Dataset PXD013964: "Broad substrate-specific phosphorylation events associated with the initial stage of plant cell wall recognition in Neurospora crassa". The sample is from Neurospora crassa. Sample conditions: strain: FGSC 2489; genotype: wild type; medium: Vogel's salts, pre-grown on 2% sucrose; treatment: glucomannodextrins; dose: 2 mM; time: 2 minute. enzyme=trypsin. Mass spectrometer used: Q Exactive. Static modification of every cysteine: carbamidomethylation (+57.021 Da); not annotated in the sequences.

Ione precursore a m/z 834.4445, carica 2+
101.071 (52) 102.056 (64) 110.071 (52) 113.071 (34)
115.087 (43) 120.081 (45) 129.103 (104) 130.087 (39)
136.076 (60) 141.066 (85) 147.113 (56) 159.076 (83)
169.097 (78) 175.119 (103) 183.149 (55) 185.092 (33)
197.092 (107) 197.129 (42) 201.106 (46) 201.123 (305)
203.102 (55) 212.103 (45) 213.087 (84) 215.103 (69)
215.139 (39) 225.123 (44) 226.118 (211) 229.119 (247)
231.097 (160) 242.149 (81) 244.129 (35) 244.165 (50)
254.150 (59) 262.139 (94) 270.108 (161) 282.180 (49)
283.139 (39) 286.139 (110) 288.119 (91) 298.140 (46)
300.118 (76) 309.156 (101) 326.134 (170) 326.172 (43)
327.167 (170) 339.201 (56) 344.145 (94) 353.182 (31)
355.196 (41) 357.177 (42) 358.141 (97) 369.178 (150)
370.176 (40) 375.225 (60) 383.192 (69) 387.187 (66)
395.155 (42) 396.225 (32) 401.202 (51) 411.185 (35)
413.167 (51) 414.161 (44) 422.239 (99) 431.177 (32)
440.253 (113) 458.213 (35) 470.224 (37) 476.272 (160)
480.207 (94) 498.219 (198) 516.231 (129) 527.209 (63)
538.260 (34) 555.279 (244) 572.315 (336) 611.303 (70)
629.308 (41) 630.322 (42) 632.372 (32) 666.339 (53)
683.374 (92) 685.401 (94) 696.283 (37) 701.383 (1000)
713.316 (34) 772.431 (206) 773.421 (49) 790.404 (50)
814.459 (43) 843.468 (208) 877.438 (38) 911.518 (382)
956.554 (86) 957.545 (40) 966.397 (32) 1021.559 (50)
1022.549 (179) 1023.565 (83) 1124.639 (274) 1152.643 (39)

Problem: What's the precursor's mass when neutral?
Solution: It comes to 1666.874 Da, via (m/z − 1.00728) × 2.

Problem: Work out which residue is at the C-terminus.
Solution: Lysine, i.e. K.

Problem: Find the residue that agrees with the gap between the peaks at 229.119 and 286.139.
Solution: Gap of 57.020 observed, consistent with residue mass 57.021 for glycine (G).

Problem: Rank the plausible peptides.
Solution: DLGTEIQPIPQTIDK - 0.99

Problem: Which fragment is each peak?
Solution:
147.113  y1 +K
262.139  y2 +D
375.225  y3 +I
476.272  y4 +T
701.383  y6 +PQ
814.459  y7 +I
911.518  y8 +P
1152.643  y10 +IQ
229.119  b2 +DL
286.139  b3 +G
387.187  b4 +T
516.231  b5 +E
629.308  b6 +I
129.103  y1-18
130.087  y1-17
244.129  y2-18
683.374  y6-18
1021.559  y9-18
1022.549  y9-17
369.178  b4-18
498.219  b5-18
611.303  b6-18
201.123  a2
270.108  GTE-18 internal
288.119  GTE internal
309.156  PQT-18 internal
327.167  PQT internal
339.201  IQP internal
401.202  LGTE internal
440.253  IPQT internal
555.279  PQTID internal
101.071  immonium Q
102.056  immonium E

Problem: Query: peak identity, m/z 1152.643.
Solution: That's y10 at m/z 1152.643, in other words the last 10 residues (IQPIPQTIDK), charge 1+.

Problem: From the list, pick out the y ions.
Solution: y1, y2, y3, y4, y6, y7, y8 and y10.

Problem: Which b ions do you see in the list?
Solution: b2, b3, b4, b5 and b6.